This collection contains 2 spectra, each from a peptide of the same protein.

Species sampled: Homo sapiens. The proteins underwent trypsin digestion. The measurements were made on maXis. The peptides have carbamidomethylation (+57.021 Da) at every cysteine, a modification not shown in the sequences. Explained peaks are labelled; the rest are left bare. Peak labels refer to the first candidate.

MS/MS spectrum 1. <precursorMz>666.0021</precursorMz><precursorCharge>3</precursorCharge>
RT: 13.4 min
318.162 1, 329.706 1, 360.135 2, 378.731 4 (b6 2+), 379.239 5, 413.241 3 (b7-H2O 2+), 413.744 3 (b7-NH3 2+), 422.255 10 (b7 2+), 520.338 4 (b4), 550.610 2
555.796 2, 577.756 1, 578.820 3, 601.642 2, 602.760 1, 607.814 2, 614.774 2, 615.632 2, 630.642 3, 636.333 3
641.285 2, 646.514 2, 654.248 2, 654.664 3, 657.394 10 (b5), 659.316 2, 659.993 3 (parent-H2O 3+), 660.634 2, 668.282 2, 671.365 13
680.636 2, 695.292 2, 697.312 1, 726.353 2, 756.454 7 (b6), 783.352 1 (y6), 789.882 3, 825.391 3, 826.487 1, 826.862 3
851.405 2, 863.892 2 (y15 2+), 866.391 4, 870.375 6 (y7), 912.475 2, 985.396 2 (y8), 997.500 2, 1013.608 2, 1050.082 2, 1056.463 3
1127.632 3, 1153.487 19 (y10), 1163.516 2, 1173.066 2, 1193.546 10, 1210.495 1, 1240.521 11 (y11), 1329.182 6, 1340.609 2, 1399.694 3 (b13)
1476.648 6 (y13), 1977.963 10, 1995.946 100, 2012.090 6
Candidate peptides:
1. LRLHHVSPADSGEYVCR [near certain, 99%]

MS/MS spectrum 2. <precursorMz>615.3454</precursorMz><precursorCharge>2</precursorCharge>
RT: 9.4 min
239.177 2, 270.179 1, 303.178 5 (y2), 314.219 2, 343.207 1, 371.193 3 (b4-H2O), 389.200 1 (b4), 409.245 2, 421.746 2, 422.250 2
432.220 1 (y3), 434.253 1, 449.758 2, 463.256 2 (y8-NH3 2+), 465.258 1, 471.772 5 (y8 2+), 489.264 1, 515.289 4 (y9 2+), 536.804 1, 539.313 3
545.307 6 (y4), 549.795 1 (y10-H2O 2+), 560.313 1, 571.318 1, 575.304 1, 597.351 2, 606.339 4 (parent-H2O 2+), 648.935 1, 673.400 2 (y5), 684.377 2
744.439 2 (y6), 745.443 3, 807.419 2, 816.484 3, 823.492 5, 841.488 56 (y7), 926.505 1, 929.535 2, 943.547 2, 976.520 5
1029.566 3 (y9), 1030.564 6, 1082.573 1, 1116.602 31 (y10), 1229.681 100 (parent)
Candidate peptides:
1. ISSTPAKLEQR [near certain, 99%]

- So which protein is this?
  Basement membrane-specific heparan sulfate proteoglycan core protein (HSPG2, P98160).